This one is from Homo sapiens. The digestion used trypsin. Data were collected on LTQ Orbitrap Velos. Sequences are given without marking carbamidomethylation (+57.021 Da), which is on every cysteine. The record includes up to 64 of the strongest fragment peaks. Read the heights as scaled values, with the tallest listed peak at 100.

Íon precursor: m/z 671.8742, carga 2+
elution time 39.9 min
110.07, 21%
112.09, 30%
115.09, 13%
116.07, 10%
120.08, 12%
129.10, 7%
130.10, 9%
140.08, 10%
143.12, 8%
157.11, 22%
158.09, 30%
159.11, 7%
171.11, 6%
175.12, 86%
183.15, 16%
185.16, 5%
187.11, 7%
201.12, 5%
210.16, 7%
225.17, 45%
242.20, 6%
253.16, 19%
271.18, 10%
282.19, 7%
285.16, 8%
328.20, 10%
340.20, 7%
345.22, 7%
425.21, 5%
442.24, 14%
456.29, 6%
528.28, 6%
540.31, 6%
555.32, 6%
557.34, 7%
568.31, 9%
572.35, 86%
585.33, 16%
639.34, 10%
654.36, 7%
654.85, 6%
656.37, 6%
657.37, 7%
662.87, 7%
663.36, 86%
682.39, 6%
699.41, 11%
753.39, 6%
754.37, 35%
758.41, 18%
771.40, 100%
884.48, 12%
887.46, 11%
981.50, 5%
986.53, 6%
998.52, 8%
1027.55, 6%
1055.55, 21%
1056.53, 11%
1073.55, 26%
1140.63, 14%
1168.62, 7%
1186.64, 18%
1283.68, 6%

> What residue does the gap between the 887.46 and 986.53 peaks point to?
The two peaks differ by 99.07; this matches valine (V), residue mass 99.07.

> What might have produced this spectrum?
RLSVEADINGLR [99%]

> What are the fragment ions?
  112.09 imm(R-17)
  143.12 GL-28 internal
  157.11 y1-18
  158.09 y1-17
  159.11 SV-28 internal
  171.11 GL internal
  175.12 y1
  187.11 SV internal
  201.12 LS internal
  242.20 a2
  253.16 b2-17
  271.18 y2-17
  285.16 ING internal
  328.20 y3-17
  340.20 b3-17
  345.22 y3
  442.24 y4-17
  456.29 b4
  528.28 b10^2
  555.32 y5-17
  557.34 a5
  568.31 b5-17
  572.35 y5
  585.33 b5
  639.34 b6-17
  656.37 b6
  662.87 precursor-18^2
  663.36 precursor-17^2
  753.39 b7-18
  754.37 b7-17
  758.41 y7
  771.40 b7
  884.48 b8
  887.46 y8
  981.50 b9-17
  986.53 y9
  998.52 b9
  1027.55 a10
  1055.55 b10
  1056.53 y10-17
  1073.55 y10
  1140.63 a11
  1168.62 b11
  1186.64 y11

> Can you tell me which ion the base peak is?
The m/z 771.40 peak is b7, meaning the first 7 residues (RLSVEAD), charge 1+.

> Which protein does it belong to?
Keratin, type I cytoskeletal 17 (KRT17, Q04695), residues 180 to 191.